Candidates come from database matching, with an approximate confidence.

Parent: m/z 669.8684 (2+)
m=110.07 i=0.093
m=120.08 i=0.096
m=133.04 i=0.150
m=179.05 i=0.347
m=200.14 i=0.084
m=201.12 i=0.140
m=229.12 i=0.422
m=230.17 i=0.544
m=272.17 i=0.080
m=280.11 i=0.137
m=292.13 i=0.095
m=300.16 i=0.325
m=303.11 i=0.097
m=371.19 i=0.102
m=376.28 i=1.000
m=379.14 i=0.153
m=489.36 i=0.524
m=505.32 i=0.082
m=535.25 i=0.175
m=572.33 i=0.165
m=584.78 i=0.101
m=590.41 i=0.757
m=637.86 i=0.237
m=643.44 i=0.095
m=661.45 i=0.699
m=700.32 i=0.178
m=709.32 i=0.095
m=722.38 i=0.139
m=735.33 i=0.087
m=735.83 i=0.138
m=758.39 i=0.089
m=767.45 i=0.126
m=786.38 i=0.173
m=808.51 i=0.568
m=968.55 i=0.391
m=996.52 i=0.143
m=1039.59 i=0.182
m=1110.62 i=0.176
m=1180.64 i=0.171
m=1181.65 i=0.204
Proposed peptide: VEAAC[Carbamidomethyl]FATIK[TMT6plex] (prob. 0.99)
Chemical formula: C57[13C]4H100N13[15N]O17S; Monoisotopic mass: 1337.7216 Da; Error: +0.5 ppm; Explained intensity: 67%; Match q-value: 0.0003; Source protein: Isocitrate dehydrogenase [NAD] subunit, mitochondrial (IDH3A, A0ABI7Z6N7); Order not fixed by the main ion series: V1-E2
Fragment annotation: {"376.28": "y1+", "489.36": "y2+", "590.41": "y3+", "661.45": "y4+", "808.51": "y5+", "968.55": "y6+", "1039.59": "y7+", "1110.62": "y8+", "229.12": "b2+", "300.16": "b3+", "371.19": "b4+", "643.44": "y4-H2O+", "201.12": "a2+", "303.11": "int(AAC[Carbamidomethyl])", "379.14": "int(AC[Carbamidomethyl]F)", "120.08": "immonium F", "133.04": "immonium C(cam)", "230.17": "cleaved tag"}

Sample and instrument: The analysed material came from Felis catus. The enzyme used for digestion was trypsin. Measured on Orbitrap Fusion Lumos.